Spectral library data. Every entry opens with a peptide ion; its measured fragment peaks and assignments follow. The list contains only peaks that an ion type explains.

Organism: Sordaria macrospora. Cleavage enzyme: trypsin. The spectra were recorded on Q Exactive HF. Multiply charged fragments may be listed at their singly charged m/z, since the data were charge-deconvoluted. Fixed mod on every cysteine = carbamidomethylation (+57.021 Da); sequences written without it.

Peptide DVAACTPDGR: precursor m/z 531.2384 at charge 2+
74.061	5 [Imm-T]
88.040	6 [a1]
133.044	10 [Imm-C(cam)]
175.120	12 [y1]
187.108	100 [a2]
215.103	62 [b2]
232.140	33 [y2]
286.141	24 [b3]
444.219	19 [y4]
705.298	10 [y6]
776.327	8 [y7]
847.369	7 [y8]
How sure: 99%